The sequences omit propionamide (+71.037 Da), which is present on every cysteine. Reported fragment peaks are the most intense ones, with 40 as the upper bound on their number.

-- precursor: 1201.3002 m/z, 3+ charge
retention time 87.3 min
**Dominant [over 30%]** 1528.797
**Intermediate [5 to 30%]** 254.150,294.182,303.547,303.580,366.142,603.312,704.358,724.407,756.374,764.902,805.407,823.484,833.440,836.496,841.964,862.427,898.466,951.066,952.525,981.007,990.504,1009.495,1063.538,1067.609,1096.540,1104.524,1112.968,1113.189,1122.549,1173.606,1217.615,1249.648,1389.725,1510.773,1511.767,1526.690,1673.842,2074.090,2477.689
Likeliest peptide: LHLVNFVEPVGLNYSMFIPTLLNQGTTAQQEK [high, 90%]
Mods: none | Elemental formula: C164H257N41O48S | Calculated mass: 3600.8650 Da | Matched intensity: 66% | Backbone bonds with an ion: 11 of 31 | From protein: Peroxisomal acyl-coenzyme A oxidase 1 (ACOX1, Q3SZP5) | Residues: 91-122 | Organism: Bos taurus | Stretches of unproven order: L1-F6, P9-F17, P19-L21, N23-Q24, A28-K32
Peak annotations: 254.15 [int PVG], 603.31 [y5], 704.36 [y6], 724.41 [b6], 764.90 [y14²⁺], 805.41 [y7], 823.48 [b7], 833.44 [b15-NH3²⁺], 862.43 [y8], 898.47 [b16-H2O²⁺], 952.53 [b8], 981.01 [b17²⁺], 1104.52 [y10], 1217.62 [y11], 1510.77 [y14-H2O], 1511.77 [y14-NH3], 1528.80 [y14], 2074.09 [b18]

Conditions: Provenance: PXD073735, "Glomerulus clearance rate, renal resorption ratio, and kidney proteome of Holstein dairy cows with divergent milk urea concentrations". Organism of origin: Bos taurus. The protease used was trypsin. Source instrument: Q Exactive HF.